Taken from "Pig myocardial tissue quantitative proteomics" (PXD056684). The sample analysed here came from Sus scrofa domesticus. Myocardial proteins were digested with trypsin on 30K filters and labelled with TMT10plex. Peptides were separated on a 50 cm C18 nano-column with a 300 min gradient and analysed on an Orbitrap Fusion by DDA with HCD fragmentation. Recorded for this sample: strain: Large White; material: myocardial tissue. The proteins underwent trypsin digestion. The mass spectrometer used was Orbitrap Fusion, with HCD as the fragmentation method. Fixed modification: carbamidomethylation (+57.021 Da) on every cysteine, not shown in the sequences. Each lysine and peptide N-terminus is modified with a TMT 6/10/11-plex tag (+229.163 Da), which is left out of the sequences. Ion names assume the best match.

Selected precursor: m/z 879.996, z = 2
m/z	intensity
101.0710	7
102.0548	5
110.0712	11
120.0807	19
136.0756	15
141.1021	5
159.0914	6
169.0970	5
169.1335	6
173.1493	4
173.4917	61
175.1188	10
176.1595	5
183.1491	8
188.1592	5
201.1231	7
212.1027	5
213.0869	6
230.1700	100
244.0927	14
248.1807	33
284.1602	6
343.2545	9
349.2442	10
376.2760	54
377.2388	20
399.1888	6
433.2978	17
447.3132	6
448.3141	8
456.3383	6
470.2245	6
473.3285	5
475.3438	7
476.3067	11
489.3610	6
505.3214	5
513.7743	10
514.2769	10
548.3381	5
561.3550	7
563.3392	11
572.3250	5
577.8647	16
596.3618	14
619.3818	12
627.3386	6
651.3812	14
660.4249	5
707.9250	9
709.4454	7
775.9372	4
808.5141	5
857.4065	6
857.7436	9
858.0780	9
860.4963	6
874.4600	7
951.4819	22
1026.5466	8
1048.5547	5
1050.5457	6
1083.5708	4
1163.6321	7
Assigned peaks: 376.2760 is y1 +K, 433.2978 is y2 +G, 596.3618 is y3 +Y, 709.4454 is y4 +L, 808.5141 is y5 +V, 1083.5708 is y7 +CD, 377.2388 is b1 +F, 476.3067 is b2 +V, 563.3392 is b3 +S, 951.4819 is b6 +LCD, 1050.5457 is b7 +V, 1163.6321 is b8 +L, 349.2442 is a1, 448.3141 is a2, 120.0807 is imm F, 136.0756 is imm Y, 230.1700 is whole tag
Rank 1: FVSLCDVLYGK, near certain
PTMs: only the fixed ones
Chemical formula: C76[13C]8H133N15[15N]2O21S
Intensity explained: 44%
Residues whose order the peaks leave open: C5-D6